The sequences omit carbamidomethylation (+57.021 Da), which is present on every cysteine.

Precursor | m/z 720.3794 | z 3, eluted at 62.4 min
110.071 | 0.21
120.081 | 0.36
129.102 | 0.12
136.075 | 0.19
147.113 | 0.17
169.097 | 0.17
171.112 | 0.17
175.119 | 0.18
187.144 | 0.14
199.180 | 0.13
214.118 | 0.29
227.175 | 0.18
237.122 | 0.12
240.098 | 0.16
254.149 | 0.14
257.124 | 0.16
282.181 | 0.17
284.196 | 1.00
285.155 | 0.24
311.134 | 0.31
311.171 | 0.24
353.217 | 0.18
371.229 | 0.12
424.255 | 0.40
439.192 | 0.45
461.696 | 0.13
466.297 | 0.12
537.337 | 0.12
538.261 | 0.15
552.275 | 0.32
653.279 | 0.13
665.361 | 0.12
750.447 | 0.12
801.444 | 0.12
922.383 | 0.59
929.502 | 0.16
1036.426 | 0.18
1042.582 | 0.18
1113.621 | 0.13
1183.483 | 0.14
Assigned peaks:
y(1) 175.119
y(4) 538.261
y(5) 653.279
y(8) 922.383
y(8)(2+) 461.696
y(9) 1036.426
y(10) 1183.483
b(2) 214.118
b(3) 285.155
b(8) 750.447
int. IAP 282.181
int. AIAP 353.217
imm F 120.081
imm Y 136.075
Peptide: VNAIAPALIIFNPGDDEAYR
Confidence: very likely, 90%
Other contenders: none found
Formula: C98H151N25O30
Theoretical neutral mass: 2158.1059 Da
Error: +4.9 ppm
Intensity explained: 35%
Backbone bonds with an ion: 9 of 19
Order taken from the database: V1-N2, I4-L8, P13-D15, E17-Y19

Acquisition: Enzyme: trypsin. The mass spectrometer used was Q Exactive, with HCD as the fragmentation method.